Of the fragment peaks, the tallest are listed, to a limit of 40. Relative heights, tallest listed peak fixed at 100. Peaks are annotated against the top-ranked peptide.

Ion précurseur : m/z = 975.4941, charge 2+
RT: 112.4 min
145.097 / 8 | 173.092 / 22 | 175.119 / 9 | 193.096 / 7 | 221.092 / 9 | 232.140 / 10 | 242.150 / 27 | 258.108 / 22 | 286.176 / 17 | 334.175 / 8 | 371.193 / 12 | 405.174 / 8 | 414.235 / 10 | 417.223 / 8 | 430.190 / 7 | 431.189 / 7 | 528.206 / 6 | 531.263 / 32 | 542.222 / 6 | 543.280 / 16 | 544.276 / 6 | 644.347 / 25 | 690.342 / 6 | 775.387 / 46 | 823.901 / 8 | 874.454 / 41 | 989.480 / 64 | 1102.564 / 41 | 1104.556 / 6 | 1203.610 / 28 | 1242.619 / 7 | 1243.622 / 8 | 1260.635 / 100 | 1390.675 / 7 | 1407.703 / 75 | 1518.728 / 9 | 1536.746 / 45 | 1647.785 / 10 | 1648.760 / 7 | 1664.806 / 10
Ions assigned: 175.119 -> y1 +R | 232.140 -> y2 +G | 417.223 -> y4 +NA | 531.263 -> y5 +N | 644.347 -> y6 +I | 775.387 -> y7 +M | 874.454 -> y8 +V | 989.480 -> y9 +D | 1102.564 -> y10 +L | 1203.610 -> y11 +T | 1260.635 -> y12 +G | 1407.703 -> y13 +F | 1536.746 -> y14 +E | 1664.806 -> y15 +Q | 173.092 -> b2 +TA | 286.176 -> b3 +I | 414.235 -> b4 +Q | 543.280 -> b5 +E | 690.342 -> b6 +F | 1242.619 -> y12-H2O | 1390.675 -> y13-NH3 | 1518.728 -> y14-H2O | 823.901 -> y15-H2O++ | 145.097 -> a2 | 242.150 -> internal IQ | 258.108 -> internal QE | 371.193 -> internal IQE | 405.174 -> internal QEF | 1243.622 -> y12-H2O M+1
Shortlist:
1. TAIQEFGTLDVMINNAGR (confidence 99%)
PTMs: none
Elemental formula: C83H136N24O28S
Theoretical neutral mass: 1948.9677 Da
Cleavages seen: 15 of 17
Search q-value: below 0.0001
Residues whose order the peaks leave open: T1-A2, N15-A16

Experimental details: organism=Bacillus atrophaeus ATCC 9372. The sample: strain: ATCC 9372; material: spores; extract: SDS-PAGE single band, trypsin digest. The protease here was trypsin. Spectra were acquired on Q Exactive HF.